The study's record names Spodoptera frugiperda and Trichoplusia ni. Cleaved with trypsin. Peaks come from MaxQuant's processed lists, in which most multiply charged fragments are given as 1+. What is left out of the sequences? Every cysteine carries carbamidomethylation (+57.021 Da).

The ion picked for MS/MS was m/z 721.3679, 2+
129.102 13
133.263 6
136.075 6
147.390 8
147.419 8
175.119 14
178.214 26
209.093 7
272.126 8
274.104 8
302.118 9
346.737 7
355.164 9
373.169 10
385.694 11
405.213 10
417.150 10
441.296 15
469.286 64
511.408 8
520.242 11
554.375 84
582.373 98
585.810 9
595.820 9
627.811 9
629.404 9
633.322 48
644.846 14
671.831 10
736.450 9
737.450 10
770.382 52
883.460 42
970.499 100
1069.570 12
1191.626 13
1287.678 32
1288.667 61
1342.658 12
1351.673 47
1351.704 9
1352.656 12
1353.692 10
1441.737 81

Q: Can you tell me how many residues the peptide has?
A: The peptide is 13 residues long.

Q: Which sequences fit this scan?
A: VGDTVSLHIDTER (0.99)

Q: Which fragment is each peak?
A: {"970.499": "y8", "1441.737": "prec", "770.382": "y6", "633.322": "y5", "883.460": "y7", "175.119": "y1", "129.102": "a2", "1069.570": "y9", "1342.658": "y12", "520.242": "y4", "385.694": "y6 2+", "373.169": "b4", "405.213": "y3", "671.831": "y12 2+", "355.164": "b4-H2O", "585.810": "y10 2+", "274.104": "int. GDT", "272.126": "b3"}